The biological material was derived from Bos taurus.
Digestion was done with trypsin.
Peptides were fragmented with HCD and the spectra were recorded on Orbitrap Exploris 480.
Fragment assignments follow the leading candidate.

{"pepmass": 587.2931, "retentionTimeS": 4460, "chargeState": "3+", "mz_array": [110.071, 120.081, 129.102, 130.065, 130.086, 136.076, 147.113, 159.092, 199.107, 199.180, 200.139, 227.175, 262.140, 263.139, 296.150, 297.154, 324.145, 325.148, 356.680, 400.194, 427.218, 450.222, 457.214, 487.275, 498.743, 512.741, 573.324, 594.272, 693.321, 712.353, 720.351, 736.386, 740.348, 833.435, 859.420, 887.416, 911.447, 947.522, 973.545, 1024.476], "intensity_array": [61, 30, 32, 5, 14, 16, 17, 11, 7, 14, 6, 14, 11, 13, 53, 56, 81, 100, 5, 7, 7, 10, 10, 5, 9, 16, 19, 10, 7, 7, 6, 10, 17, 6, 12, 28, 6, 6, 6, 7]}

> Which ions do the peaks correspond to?
y1 147.113; y2 262.140; y5 573.324; y6 736.386; b4 400.194; b5 457.214; b7 740.348; b8 887.416; b9 1024.476; b9²⁺ 512.741; b10²⁺ 594.272; b12²⁺ 693.321; y1-H2O 129.102; y1-NH3 130.086; a7 712.353; a8 859.420; int(PTID) 427.218; imm. H 110.071; imm. F 120.081; imm. Y 136.076; imm. W 159.092

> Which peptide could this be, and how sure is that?
ARGDGPWFHYPTIDK
Conf.: 0.90

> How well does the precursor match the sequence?
Calculated m/z: 587.2899; error: +5.5 ppm.

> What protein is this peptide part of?
NADH dehydrogenase [ubiquinone] 1 beta subcomplex subunit 5, mitochondrial (NDUFB5, Q02380), residues 162 to 176.

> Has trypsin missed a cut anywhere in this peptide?
Cleavage did not occur after R2; the total is 1.